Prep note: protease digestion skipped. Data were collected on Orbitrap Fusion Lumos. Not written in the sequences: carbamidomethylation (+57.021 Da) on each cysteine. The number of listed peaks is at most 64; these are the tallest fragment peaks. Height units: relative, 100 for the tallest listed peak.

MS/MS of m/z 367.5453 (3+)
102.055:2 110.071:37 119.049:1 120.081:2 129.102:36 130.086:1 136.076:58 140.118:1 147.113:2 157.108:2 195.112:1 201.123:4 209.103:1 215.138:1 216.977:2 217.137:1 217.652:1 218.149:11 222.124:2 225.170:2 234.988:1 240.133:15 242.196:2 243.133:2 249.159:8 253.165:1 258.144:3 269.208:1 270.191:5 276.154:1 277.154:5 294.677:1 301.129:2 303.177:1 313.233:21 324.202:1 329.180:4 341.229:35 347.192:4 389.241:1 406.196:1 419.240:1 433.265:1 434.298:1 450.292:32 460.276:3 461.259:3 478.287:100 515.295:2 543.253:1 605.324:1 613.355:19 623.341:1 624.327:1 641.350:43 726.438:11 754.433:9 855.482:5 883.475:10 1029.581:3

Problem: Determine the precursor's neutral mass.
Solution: Mass (neutral) 1099.614 Da, computed as (m/z − 1.00728) × 3.

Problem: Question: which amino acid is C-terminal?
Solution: The residue is alanine (A).

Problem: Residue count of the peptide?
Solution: 9 residues.

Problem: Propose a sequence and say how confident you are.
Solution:
- RLAHYLEKA (confidence 99%)

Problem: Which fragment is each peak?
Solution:
immonium E: 102.055
immonium H: 110.071
immonium Y: 136.076
y2-17: 201.123
int AH: 209.103
int LE-28: 215.138
y2: 218.149
int EK-18: 240.133
a2: 242.196
int LE: 243.133
int YL-28: 249.159
b2-17: 253.165
int EK: 258.144
b2: 270.191
int YL: 277.154
int HY: 301.129
a3: 313.233
b3-17: 324.202
y3-18: 329.180
b3: 341.229
y3: 347.192
int YLE: 406.196
a4: 450.292
y4: 460.276
b4-17: 461.259
b4: 478.287
int HYLE: 543.253
y5-18: 605.324
a5: 613.355
y5: 623.341
b5-17: 624.327
b5: 641.350
a6: 726.438
b6: 754.433
a7: 855.482
b7: 883.475

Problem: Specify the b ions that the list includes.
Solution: b2, b3, b4, b5, b6 and b7.

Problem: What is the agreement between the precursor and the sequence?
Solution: The theoretical value, m/z 367.5452, yields a relative error of +0.2 ppm.

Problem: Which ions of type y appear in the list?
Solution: y2, y3, y4 and y5.

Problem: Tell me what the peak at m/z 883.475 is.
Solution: m/z 883.475 is assigned as b7, that is, the first 7 residues (RLAHYLE), charge 1+.